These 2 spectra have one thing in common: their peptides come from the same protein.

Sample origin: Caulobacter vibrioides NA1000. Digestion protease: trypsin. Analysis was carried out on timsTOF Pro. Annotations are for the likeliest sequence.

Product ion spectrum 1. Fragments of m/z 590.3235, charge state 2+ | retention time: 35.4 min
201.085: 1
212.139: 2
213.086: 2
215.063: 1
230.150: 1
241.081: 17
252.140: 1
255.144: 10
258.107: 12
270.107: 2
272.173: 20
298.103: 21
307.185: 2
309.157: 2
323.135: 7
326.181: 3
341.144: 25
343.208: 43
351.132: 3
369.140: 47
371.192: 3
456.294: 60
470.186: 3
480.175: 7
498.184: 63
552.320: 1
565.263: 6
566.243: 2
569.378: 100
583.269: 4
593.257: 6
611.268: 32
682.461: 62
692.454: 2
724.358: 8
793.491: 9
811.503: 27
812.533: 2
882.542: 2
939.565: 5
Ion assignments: 272.17 = y(2) | 343.21 = y(3) | 456.29 = y(4) | 569.38 = y(5) | 682.46 = y(6) | 811.50 = y(7) | 882.54 = y(8) | 939.57 = y(9) | 241.08 = b(2) | 298.10 = b(3) | 369.14 = b(4) | 498.18 = b(5) | 611.27 = b(6) | 724.36 = b(7) | 255.14 = y(2)-NH3 | 326.18 = y(3)-NH3 | 793.49 = y(7)-H2O | 351.13 = b(4)-H2O | 480.18 = b(5)-H2O | 593.26 = b(6)-H2O | 213.09 = a(2) | 270.11 = a(3) | 341.14 = a(4) | 470.19 = a(5) | 583.27 = a(6) | 201.09 = AE internal | 258.11 = EGA internal | 371.19 = GAEL internal
Best hit: [Gln->pyro-Glu]-QEGAELLLAPR [almost certain]

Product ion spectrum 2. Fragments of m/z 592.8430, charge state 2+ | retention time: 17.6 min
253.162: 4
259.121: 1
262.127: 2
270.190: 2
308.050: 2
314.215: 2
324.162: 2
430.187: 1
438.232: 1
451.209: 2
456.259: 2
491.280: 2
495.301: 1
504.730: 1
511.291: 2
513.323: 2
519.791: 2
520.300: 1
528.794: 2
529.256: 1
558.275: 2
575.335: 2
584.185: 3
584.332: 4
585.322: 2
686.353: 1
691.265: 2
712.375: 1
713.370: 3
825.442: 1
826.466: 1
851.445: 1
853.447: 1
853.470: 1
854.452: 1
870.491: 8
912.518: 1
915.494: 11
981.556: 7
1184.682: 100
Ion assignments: 495.30 = y(4) | 915.49 = y(8) | 270.19 = b(2) | 853.45 = b(7) | 981.56 = b(8) | 491.28 = b(8) 2+ | 519.79 = b(9) 2+ | 253.16 = b(2)-NH3 | 575.34 = b(5)-H2O | 584.33 = parent-NH3 2+ | 1184.68 = parent | 854.45 = b(7) isotope
Best hit: IRPPEPYKGK [almost certain]

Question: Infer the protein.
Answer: Large ribosomal subunit protein uL6 (rplF, B8H4E9).

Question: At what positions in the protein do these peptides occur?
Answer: QEGAELLLAPR (45-55), IRPPEPYKGK (151-160).

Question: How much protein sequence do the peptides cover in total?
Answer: 21 of 177 residues; coverage 12%.